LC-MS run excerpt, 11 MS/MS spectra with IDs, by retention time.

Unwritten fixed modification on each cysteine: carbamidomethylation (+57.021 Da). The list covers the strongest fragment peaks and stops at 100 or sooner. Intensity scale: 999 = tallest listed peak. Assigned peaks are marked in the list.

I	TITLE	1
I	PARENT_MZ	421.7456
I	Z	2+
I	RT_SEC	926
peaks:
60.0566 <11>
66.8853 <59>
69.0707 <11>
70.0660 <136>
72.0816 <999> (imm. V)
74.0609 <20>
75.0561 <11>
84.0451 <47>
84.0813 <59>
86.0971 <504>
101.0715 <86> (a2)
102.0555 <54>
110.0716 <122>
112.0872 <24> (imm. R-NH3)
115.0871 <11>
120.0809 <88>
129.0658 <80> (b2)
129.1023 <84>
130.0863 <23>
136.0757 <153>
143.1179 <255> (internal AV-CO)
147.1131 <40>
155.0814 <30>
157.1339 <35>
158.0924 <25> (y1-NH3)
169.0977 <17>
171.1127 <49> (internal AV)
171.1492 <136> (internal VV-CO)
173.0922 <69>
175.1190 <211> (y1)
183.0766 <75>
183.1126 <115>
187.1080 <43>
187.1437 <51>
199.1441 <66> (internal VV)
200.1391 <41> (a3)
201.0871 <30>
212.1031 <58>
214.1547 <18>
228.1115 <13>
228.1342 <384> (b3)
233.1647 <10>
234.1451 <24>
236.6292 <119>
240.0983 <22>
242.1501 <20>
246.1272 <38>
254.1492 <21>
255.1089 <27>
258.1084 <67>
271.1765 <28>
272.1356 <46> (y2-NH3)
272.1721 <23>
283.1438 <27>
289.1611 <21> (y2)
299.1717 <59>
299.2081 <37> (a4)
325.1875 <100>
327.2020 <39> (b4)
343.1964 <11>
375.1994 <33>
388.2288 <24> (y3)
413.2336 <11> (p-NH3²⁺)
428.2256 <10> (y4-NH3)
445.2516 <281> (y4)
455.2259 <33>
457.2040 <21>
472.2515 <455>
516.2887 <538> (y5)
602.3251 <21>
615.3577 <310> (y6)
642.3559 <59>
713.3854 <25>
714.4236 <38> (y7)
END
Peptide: GAVVAGVNR, probability 0.99
Chemical formula: C35H63N13O11
Protein's organism: Myxococcus xanthus

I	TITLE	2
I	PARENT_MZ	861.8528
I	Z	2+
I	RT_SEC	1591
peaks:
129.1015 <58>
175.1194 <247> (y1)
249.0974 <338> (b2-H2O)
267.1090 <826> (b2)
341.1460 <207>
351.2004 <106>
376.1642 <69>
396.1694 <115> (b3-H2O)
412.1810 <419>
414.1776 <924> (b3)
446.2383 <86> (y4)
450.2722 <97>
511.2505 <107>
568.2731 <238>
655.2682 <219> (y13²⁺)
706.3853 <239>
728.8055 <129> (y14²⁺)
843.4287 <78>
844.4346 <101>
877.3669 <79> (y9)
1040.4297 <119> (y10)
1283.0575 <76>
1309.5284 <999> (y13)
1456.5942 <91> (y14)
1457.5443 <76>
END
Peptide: EHFPGDYGGSDDAAER, probability 0.90
Chemical formula: C72H99N21O29
Protein's organism: Myxococcus xanthus

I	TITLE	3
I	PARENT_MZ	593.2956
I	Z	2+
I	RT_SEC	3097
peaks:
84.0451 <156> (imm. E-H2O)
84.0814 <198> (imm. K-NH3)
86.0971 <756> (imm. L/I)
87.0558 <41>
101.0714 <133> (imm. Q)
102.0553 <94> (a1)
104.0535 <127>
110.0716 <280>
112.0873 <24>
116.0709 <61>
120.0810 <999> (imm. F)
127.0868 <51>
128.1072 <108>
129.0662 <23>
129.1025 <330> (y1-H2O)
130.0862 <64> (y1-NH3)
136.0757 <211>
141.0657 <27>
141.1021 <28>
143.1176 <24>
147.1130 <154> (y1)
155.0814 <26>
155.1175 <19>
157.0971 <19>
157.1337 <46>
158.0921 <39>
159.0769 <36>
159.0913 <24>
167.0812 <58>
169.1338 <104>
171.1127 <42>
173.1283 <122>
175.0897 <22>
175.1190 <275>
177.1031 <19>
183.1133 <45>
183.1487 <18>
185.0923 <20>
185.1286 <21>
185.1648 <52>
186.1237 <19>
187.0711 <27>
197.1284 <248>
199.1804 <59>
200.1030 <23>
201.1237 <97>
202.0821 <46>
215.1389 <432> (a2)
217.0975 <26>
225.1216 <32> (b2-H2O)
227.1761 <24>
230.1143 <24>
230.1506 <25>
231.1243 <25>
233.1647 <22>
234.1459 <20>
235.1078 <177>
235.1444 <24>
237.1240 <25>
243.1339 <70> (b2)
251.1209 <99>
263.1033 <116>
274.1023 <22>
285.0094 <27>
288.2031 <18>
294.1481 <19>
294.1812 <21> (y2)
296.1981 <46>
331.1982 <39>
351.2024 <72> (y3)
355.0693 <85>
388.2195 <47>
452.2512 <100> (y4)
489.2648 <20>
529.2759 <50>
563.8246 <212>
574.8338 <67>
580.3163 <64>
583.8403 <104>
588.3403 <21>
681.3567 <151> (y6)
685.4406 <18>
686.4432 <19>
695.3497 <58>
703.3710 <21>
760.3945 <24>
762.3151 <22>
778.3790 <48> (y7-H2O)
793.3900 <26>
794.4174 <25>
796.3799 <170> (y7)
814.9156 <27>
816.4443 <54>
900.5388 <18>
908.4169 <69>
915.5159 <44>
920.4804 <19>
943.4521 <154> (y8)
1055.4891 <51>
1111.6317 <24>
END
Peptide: ELFDTQTGFK, probability 0.99
Chemical formula: C54H80N12O18
Protein's organism: Myxococcus xanthus

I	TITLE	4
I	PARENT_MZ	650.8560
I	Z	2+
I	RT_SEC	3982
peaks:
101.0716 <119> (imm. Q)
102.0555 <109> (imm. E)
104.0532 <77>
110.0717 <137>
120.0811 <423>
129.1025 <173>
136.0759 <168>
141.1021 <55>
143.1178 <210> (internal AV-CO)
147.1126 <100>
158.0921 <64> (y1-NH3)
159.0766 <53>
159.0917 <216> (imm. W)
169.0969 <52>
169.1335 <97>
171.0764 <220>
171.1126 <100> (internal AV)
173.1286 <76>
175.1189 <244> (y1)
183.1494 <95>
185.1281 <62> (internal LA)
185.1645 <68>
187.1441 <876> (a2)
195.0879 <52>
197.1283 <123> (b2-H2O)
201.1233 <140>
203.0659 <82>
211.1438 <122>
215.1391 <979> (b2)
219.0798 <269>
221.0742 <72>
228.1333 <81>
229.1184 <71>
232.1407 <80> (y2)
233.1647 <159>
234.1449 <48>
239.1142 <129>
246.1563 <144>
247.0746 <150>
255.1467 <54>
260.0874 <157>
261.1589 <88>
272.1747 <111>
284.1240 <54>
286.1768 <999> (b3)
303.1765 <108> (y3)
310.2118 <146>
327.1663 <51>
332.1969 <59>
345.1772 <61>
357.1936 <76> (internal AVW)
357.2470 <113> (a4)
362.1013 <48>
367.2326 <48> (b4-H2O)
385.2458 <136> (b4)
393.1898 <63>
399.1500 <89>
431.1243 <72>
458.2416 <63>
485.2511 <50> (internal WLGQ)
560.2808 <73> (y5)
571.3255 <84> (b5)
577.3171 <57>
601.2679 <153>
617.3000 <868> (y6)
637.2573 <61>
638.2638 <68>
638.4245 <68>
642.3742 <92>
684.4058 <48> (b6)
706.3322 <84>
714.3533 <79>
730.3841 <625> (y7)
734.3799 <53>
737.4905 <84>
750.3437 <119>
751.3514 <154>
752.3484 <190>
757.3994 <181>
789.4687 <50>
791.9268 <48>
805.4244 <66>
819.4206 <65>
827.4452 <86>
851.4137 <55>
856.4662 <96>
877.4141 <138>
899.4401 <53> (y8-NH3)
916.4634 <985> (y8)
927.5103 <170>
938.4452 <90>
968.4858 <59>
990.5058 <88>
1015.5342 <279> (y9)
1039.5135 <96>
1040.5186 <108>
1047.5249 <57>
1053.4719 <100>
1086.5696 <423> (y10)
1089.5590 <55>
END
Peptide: TLAVWLGQEAGR, probability 0.99
Chemical formula: C58H93N17O17
Protein's organism: Myxococcus xanthus
Apparently also in the isolation window: FIAYALYPDAR (2+), giving y2 = 246.1563, b2 = 261.1589, b3 = 332.1969, y6 = 734.3799, y7 = 805.4244, y8 = 968.4858

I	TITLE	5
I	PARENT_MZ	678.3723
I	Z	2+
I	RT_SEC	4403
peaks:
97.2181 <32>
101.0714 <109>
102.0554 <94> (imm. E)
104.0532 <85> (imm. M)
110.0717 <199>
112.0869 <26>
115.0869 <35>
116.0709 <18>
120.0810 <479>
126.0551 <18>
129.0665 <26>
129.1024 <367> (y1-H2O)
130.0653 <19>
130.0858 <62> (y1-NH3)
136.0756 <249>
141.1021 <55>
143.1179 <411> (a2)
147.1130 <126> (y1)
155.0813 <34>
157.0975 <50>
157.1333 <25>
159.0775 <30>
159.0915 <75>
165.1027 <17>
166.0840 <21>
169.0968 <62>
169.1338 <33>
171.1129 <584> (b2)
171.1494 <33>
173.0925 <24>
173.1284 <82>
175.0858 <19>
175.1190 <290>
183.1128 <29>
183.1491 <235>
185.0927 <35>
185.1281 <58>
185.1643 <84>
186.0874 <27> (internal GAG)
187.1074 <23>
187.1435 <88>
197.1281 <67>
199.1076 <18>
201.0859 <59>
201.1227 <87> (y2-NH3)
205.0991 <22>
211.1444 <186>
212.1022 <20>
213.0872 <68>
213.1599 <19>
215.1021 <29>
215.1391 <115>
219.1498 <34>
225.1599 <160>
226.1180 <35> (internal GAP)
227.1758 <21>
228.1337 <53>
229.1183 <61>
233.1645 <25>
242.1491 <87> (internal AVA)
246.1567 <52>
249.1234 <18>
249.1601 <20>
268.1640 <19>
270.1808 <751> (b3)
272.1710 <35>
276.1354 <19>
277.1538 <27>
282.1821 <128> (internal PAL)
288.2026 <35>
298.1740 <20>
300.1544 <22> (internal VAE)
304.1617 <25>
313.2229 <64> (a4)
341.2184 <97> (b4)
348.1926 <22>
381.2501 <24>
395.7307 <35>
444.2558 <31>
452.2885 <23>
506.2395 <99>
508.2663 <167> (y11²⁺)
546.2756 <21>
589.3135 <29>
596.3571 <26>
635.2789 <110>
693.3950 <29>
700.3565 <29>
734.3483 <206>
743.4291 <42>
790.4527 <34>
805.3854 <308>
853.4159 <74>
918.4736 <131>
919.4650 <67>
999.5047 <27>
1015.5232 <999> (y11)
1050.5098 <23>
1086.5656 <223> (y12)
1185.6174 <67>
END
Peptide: VAVAEGAGAPALMAK, probability 0.90
Chemical formula: C59H102N16O18S
Protein's organism: Myxococcus xanthus

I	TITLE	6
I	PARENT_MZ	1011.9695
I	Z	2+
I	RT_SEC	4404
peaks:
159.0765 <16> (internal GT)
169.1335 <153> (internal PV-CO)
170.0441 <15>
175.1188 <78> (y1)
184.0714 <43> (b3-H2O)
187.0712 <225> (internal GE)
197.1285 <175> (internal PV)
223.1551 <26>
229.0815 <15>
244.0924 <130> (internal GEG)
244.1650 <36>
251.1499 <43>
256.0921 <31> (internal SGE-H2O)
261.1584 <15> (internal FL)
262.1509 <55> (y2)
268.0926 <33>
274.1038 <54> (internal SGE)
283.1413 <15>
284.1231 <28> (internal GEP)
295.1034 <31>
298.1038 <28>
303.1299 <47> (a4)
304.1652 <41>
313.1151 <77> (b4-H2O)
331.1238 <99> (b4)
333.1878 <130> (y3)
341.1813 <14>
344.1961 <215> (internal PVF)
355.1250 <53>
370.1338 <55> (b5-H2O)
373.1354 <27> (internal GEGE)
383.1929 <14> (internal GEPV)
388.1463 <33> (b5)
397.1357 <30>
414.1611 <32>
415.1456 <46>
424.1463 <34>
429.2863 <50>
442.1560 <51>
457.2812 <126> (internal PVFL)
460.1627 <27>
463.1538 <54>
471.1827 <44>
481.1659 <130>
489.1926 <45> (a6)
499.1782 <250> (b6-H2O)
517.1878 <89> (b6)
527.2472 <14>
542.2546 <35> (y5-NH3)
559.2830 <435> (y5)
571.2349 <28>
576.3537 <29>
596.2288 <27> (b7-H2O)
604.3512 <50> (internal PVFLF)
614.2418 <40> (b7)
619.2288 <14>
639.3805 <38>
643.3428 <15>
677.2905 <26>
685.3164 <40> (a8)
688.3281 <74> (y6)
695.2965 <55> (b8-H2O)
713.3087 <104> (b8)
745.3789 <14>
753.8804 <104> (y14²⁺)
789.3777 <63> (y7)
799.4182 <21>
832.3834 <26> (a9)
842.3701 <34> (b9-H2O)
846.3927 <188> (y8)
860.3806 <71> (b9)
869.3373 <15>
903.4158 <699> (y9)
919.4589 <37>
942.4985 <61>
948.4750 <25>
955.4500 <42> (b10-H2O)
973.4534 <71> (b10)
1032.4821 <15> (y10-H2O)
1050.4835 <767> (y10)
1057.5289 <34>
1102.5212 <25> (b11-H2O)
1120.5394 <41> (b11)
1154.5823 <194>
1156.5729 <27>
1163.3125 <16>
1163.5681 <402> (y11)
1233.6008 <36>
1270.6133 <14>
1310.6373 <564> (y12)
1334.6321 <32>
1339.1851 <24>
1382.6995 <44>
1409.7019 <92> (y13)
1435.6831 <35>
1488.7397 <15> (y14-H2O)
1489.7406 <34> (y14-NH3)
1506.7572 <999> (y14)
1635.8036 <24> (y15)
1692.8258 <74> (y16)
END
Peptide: GSGEGEPVFLFGGTEPEASR, probability 0.99
Chemical formula: C88H131N23O32
Protein's organism: Myxococcus xanthus

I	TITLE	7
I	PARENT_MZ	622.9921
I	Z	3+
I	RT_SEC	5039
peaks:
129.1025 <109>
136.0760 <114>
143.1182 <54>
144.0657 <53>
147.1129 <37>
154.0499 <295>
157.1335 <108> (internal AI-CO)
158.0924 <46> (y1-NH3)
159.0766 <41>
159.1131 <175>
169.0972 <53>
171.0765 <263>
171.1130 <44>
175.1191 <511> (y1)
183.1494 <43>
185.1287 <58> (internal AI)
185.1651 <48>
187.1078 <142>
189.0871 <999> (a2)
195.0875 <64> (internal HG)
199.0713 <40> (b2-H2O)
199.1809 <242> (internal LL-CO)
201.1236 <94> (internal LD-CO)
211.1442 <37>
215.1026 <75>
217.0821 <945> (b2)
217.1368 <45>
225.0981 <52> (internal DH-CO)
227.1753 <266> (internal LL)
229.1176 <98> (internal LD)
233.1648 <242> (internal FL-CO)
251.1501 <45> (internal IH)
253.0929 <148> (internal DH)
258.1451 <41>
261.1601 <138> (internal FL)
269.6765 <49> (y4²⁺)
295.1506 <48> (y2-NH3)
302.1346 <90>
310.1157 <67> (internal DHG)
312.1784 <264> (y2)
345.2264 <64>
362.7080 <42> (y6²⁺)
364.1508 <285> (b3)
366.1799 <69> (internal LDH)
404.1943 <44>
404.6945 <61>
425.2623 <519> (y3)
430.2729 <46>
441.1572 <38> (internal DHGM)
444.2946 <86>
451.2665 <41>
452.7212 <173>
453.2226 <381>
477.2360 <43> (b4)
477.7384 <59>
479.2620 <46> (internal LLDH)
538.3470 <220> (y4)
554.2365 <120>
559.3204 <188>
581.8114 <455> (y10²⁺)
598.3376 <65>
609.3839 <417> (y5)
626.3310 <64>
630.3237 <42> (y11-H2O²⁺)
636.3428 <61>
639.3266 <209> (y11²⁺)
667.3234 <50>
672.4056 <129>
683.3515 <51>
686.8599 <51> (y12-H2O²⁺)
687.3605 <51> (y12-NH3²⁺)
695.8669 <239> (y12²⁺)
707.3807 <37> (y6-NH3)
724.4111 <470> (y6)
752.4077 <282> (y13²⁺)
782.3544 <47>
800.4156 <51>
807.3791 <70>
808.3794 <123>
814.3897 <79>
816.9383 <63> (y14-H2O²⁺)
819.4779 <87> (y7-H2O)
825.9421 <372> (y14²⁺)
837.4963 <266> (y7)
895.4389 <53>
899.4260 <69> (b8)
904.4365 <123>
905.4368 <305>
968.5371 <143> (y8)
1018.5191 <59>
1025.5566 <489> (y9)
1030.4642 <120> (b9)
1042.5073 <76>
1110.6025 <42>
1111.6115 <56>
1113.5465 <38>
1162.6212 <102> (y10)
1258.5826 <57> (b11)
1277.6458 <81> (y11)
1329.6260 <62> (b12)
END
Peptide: SEFLLDHGMIDAIIHR, probability 0.99
Chemical formula: C83H131N23O24S
Protein's organism: Myxococcus xanthus

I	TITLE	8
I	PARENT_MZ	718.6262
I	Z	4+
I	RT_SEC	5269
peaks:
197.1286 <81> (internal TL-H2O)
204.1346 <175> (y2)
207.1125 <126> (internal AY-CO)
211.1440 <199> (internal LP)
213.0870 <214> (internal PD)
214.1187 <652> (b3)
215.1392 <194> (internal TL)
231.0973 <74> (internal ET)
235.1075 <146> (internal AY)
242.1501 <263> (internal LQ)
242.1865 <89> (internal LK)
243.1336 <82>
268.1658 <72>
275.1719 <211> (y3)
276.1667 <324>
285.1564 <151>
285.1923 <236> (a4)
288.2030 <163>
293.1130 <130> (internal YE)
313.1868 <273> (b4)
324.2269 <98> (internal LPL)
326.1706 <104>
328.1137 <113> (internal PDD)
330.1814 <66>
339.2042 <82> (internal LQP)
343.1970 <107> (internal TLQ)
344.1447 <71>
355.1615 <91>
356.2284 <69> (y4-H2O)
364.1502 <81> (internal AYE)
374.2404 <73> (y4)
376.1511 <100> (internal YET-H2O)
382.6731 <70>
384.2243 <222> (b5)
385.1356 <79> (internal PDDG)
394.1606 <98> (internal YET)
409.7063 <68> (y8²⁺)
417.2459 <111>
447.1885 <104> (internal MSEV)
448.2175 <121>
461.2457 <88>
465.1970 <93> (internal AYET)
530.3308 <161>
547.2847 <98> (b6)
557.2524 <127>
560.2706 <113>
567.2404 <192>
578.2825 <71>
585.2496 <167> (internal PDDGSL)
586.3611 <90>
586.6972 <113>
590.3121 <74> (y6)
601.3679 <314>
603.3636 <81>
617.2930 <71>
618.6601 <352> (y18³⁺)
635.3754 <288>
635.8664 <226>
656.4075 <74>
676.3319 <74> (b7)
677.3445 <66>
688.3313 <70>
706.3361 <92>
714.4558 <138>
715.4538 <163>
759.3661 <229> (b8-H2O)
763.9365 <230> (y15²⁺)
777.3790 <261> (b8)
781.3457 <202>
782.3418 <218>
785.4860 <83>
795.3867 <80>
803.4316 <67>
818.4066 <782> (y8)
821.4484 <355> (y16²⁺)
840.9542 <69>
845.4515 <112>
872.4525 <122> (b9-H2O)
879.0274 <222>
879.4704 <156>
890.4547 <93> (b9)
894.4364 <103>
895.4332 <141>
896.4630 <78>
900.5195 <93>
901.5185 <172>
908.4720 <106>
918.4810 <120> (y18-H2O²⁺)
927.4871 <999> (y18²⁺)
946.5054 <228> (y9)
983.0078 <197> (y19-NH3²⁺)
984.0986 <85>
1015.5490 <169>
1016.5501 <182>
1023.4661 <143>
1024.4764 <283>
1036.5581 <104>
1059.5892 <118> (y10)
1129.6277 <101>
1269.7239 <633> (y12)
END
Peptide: AAAVAYETLQPDDGSLPLLKPMSEVAGK, probability 0.99
Chemical formula: C127H207N31O42S
Protein's organism: Myxococcus xanthus
Apparently also in the isolation window: HAIDEGTGLELDDALALELR (3+), giving y2 = 288.2030, y3 = 417.2459, y4 = 530.3308, y5 = 601.3679, y6 = 714.4558, b8 = 781.3457, y7 = 785.4860, b9 = 894.4364, y8 = 900.5195, y9 = 1015.5490

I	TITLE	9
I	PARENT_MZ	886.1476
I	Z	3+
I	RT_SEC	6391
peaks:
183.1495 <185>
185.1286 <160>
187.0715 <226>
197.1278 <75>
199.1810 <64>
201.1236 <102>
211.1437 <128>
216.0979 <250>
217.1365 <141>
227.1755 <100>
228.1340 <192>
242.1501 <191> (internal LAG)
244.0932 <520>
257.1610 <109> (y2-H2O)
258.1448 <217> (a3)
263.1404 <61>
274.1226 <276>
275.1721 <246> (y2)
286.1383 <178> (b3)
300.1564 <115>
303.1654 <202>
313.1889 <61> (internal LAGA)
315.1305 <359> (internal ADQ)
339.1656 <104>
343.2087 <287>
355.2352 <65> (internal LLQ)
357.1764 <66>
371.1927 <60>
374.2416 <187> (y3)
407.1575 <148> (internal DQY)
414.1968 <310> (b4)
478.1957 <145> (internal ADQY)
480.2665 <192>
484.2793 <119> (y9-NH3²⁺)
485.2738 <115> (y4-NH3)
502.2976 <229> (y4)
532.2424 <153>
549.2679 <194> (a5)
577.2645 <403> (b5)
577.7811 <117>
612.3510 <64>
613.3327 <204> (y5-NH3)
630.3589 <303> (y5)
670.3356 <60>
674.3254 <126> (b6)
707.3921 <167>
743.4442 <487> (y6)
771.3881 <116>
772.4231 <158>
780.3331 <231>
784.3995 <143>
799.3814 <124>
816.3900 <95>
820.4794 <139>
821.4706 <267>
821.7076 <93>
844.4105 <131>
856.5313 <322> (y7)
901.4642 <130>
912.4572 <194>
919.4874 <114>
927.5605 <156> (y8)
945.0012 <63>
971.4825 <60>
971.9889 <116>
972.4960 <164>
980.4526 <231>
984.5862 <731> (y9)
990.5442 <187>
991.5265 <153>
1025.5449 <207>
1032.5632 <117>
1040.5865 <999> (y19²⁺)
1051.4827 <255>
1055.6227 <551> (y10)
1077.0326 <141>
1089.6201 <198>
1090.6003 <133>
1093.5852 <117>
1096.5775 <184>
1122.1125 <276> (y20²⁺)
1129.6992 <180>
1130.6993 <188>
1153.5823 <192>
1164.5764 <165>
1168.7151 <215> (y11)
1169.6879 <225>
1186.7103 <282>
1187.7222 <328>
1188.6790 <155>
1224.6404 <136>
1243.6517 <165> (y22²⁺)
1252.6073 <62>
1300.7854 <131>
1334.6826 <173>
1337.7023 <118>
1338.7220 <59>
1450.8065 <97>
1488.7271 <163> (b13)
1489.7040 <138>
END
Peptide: VADQYPMADRDLLLAGALLQQVQK, probability 0.90
Chemical formula: C117H194N32O36S
Protein's organism: Myxococcus xanthus

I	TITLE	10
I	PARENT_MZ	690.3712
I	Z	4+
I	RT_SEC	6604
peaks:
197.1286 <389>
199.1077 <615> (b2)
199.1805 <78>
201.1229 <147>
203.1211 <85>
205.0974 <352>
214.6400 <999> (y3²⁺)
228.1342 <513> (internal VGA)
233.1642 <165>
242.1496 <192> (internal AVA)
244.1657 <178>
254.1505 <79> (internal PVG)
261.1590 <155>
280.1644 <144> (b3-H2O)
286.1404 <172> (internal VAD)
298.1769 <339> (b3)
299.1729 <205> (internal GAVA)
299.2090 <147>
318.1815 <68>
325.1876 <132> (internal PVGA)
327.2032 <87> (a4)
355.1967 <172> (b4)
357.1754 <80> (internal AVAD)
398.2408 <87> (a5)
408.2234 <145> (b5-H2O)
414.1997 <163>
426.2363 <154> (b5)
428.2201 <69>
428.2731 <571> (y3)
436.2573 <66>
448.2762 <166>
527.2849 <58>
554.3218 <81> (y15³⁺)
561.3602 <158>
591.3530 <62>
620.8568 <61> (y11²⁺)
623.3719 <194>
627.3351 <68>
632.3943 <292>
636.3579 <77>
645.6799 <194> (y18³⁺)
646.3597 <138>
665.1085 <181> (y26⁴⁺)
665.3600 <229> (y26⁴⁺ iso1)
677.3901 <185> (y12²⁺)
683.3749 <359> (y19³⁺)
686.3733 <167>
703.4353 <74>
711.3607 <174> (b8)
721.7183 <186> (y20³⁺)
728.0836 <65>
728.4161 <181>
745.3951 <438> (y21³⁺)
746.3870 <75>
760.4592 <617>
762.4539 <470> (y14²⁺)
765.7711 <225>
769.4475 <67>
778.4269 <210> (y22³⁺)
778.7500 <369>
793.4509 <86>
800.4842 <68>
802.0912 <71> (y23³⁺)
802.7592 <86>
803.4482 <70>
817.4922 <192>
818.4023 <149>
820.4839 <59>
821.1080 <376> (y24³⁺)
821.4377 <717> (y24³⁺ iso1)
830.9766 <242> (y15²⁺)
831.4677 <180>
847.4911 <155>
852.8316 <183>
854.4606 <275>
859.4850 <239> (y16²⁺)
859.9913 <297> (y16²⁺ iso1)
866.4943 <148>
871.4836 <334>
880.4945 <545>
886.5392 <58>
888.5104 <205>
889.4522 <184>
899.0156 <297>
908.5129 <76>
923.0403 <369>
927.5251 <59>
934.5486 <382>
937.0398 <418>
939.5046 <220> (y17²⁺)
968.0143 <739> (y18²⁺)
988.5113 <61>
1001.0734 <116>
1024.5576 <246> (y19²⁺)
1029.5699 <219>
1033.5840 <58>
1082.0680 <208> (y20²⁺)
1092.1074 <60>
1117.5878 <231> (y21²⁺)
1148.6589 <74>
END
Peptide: TPVGAVADIGCGHGLLSALLALEDPRR, probability 0.99
Chemical formula: C119H200N36O37S
Protein's organism: Myxococcus xanthus
Apparently also in the isolation window: GFGTTLGNSLRRVLLSSLQGAAITTVK (4+), giving b2 = 205.0974, y4 = 448.2762, y5 = 561.3602, y6 = 632.3943, y7 = 703.4353, y8 = 760.4592, y9 = 888.5104

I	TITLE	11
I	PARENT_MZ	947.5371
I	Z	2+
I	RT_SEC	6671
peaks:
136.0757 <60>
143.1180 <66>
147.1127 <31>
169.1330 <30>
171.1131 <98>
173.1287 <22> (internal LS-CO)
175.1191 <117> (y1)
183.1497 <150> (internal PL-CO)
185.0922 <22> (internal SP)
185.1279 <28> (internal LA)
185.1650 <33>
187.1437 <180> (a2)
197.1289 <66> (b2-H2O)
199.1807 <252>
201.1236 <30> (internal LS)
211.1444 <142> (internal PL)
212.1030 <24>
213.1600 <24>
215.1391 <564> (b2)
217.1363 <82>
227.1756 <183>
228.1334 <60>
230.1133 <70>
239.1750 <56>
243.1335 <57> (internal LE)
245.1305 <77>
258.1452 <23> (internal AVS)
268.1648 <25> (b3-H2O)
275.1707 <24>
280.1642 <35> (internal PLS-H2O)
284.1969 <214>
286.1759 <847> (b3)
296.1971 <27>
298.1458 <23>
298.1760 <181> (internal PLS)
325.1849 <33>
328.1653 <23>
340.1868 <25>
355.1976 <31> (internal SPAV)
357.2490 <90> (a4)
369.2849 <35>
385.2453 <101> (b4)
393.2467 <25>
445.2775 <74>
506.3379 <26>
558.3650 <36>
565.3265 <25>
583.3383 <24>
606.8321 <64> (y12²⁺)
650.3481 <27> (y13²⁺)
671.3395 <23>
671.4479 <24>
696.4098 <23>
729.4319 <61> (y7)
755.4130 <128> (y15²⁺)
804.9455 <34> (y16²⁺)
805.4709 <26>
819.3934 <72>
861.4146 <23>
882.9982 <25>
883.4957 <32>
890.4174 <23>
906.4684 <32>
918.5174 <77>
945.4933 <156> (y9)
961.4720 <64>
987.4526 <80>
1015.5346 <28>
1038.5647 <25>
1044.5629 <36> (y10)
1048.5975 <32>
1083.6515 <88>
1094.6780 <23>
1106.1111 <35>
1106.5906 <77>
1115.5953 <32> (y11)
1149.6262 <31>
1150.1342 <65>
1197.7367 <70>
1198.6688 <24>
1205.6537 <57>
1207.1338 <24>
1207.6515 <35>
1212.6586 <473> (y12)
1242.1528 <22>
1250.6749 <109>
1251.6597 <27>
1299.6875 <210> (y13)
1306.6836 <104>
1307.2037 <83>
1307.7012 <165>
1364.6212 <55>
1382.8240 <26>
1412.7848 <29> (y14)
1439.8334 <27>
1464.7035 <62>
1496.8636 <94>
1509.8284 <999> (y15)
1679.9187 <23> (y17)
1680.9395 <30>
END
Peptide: TLAVPLSPAVSEALEAVAR, probability 0.99
Chemical formula: C84H144N22O27
Protein's organism: Myxococcus xanthus
Apparently also in the isolation window: IGLIGGGQIGGNLALLAVQK (2+), giving y1 = 147.1127, b2 = 171.1131, y2 = 275.1707, b3 = 284.1969, y4 = 445.2775, y6 = 671.4479, y11 = 1083.6515

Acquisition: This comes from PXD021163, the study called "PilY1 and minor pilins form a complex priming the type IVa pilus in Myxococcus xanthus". The sample comes from Myxococcus xanthus DK 1622. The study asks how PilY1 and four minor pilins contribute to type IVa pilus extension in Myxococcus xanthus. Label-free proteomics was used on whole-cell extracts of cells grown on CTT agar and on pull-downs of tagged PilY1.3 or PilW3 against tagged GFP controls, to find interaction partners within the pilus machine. Recorded for this sample: strain: DK1622 derivative. Proteolysis was carried out with trypsin. The instrument was Q Exactive.